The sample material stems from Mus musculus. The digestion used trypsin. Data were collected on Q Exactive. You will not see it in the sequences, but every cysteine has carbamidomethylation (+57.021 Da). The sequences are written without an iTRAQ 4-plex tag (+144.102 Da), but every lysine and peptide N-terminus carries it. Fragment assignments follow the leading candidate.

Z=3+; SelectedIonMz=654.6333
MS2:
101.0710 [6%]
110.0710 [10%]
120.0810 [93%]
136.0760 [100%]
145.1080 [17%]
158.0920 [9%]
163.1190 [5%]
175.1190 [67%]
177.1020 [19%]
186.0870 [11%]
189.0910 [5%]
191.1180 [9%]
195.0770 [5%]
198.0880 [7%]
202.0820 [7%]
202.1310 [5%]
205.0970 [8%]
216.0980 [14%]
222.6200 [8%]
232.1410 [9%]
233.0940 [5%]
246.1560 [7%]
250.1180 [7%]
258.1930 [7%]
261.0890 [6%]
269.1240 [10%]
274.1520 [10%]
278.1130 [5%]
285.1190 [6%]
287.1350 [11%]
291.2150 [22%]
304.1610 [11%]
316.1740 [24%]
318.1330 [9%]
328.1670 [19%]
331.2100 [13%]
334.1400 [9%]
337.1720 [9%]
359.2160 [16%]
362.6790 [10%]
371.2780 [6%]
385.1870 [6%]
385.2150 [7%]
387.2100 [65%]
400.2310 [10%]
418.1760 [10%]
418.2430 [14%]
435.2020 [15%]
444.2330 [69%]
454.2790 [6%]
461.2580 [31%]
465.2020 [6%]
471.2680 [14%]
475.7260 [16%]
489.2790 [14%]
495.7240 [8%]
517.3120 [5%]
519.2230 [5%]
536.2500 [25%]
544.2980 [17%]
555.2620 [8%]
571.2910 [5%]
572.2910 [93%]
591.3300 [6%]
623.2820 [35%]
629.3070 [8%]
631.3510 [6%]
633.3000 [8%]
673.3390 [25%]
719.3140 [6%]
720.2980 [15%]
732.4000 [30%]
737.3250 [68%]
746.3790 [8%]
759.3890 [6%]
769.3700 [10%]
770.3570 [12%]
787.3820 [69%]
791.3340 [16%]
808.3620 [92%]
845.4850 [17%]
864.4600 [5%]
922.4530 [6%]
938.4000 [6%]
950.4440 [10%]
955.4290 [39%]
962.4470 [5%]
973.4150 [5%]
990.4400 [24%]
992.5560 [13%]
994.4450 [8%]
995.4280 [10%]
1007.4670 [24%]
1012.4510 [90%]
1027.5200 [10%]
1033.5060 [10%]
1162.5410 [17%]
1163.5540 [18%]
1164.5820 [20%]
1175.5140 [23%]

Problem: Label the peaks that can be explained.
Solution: 175.1190 -> y1, 304.1610 -> y2, 435.2020 -> y3, 536.2500 -> y4, 623.2820 -> y5, 737.3250 -> y6, 808.3620 -> y7, 955.4290 -> y8, 1012.4510 -> y9, 1175.5140 -> y10, 202.1310 -> b1, 316.1740 -> b2, 387.2100 -> b3, 444.2330 -> b4, 572.2910 -> b5, 673.3390 -> b6, 787.3820 -> b7, 950.4440 -> b8, 1007.4670 -> b9, 158.0920 -> y1-17, 287.1350 -> y2-17, 418.1760 -> y3-17, 519.2230 -> y4-17, 719.3140 -> y6-18, 720.2980 -> y6-17, 791.3340 -> y7-17, 938.4000 -> y8-17, 994.4450 -> y9-18, 995.4280 -> y9-17, 555.2620 -> b5-17, 769.3700 -> b7-18, 770.3570 -> b7-17, 990.4400 -> b9-17, 359.2160 -> a3, 544.2980 -> a5, 759.3890 -> a7, 922.4530 -> a8, 177.1020 -> internal-GF-28, 186.0870 -> internal-NA, 198.0880 -> internal-TN-18, 202.0820 -> internal-NS, 205.0970 -> internal-GF, 216.0980 -> internal-TN, 233.0940 -> internal-TM, 250.1180 -> internal-NY-28, 261.0890 -> internal-ME, 278.1130 -> internal-NY, 101.0710 -> immonium Q, 120.0810 -> immonium F, 136.0760 -> immonium Y, 145.1080 -> whole tag

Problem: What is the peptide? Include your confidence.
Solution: GNAGQTNYGFANSTMER
Reliability: 0.99

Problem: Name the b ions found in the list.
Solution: b1, b2, b3, b4, b5, b6, b7, b8 and b9.